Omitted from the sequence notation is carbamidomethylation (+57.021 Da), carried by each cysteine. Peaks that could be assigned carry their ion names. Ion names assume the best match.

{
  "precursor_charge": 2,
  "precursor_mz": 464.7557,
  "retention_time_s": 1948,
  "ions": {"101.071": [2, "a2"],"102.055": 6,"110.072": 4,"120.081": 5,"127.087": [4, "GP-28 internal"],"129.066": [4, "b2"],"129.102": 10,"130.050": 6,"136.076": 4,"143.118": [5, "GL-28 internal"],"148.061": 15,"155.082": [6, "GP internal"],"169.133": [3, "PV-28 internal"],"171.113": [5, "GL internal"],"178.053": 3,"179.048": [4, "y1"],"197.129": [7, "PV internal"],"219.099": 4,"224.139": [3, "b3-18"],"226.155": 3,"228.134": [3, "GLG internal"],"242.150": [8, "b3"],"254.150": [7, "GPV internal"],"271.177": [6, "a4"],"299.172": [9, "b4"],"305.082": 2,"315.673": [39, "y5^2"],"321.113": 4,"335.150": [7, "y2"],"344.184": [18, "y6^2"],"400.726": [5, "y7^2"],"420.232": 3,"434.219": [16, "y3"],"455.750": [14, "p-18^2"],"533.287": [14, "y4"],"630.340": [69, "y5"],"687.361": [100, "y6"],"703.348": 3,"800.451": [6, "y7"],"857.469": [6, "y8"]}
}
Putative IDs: {"AGLGPVVRC": 0.99}
Elemental formula: C39H69N13O11S | Calculated mass: 927.4960 Da | Precursor error: +0.9 ppm | Matched intensity: 84% | Backbone bonds with an ion: 8 of 8 | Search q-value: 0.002 | From protein: Insulin-like growth factor-binding protein 3 (IGFBP3, P17936) | Protein's organism: Homo sapiens | Precursor neutral mass: 927.497 Da

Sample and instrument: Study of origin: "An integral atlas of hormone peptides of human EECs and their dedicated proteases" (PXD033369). This sample is of Homo sapiens origin. Sample conditions: genotype: wild type. No protease step here; the peptides were measured undigested. Acquired on Orbitrap Exploris 480.